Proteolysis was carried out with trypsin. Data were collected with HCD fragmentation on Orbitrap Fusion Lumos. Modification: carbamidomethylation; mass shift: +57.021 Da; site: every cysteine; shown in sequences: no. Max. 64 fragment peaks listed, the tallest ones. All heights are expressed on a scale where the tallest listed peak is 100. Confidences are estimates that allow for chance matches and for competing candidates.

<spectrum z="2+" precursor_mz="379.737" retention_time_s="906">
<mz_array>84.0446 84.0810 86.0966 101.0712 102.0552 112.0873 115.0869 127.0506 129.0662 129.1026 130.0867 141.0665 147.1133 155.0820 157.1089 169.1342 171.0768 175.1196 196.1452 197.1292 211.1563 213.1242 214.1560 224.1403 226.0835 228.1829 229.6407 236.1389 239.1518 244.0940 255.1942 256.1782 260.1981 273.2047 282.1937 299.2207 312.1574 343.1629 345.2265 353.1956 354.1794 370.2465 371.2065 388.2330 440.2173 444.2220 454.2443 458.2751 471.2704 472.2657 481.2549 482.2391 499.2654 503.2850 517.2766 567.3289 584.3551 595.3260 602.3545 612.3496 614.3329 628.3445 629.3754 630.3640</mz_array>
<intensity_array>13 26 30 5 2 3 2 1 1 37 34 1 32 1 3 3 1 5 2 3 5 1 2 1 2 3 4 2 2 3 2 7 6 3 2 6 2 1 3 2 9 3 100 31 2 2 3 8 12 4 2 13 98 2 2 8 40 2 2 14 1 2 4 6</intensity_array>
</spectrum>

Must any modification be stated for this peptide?
No modification to report.

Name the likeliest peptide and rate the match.
RVGGTLR, 0.85

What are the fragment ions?
86.0966 [immonium L/I]; 112.0873 [immonium R-NH3]; 157.1089 [y1-H2O]; 175.1196 [y1]; 228.1829 [a2]; 236.1389 [b5++]; 239.1518 [b2-NH3]; 256.1782 [b2]; 353.1956 [b4-NH3]; 454.2443 [b5-NH3]; 471.2704 [b5]; 567.3289 [b6-NH3]; 584.3551 [b6]

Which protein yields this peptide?
Sorting nexin-17 (SNX17, Q15036), residues 399 to 405.

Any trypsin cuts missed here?
Number missed: 1, directly after R1.